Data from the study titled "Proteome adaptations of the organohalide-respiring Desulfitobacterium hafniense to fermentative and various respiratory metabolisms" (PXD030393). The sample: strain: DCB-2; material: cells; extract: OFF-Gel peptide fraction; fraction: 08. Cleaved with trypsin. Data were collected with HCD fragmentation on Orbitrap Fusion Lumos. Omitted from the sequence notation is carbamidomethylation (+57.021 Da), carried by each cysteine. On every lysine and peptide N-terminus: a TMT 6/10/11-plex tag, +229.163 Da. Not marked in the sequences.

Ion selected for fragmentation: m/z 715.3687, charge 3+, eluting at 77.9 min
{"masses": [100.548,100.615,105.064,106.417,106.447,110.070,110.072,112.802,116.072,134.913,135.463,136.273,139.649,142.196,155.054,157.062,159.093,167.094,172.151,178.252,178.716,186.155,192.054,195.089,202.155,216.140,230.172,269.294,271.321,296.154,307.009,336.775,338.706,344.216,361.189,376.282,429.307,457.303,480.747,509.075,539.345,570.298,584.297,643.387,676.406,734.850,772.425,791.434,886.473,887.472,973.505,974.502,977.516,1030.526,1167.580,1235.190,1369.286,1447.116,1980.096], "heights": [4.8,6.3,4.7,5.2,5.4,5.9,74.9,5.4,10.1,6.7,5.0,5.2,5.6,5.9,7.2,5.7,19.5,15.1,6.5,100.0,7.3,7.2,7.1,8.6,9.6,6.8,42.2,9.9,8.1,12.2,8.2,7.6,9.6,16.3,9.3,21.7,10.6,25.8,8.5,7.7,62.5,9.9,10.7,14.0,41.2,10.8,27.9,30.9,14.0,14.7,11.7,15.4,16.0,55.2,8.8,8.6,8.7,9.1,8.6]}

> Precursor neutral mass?
Result 2143.084 Da; calc: (m/z − 1.00728) × 3.

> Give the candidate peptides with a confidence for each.
NLWENSGHWDHYK (firm)

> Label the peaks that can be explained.
- 110.07: immonium H
- 159.09: immonium W
- 167.09: internal GH-CO
- 195.09: internal GH
- 230.17: whole tag
- 338.71: y3++
- 344.22: b1+
- 376.28: y1+
- 429.31: a2+
- 457.30: b2+
- 480.75: y5-NH3++
- 539.35: y2+
- 584.30: b8++
- 643.39: b3+
- 676.41: y3+
- 734.85: b10++
- 772.43: b4+
- 791.43: y4+
- 886.47: b5+
- 887.47: b5+ isotope
- 973.51: b6+
- 977.52: y5+
- 1030.53: b7+
- 1167.58: b8+